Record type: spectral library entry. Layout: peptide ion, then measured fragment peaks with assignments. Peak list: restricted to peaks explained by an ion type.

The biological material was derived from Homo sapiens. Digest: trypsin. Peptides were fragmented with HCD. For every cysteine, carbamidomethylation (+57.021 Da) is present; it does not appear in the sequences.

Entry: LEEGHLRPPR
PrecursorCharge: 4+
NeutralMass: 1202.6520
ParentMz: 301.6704
mz: [102.055,110.072,112.087,175.119,215.139,223.155,251.151,259.161,263.166,272.171,278.169,319.708,352.194,369.228,379.723,388.238,408.233,416.748,472.265,481.268,508.298,621.380]
intensity: [118,999,64,161,51,75,88,134,72,52,77,332,61,174,55,73,26,428,72,109,43,53]
ann: ["imm(E)","imm(H)","imm(R-NH3)","y1","a2","int(HL-CO)","int(HL)","y6+++","y4++","y2","y7+++","y5++","y3-NH3","y3","y6-NH3++","y6++","y7-NH3++","y7++","y8-H2O++","y8++","y4-NH3","y5-NH3"]
Estimated confidence: 0.99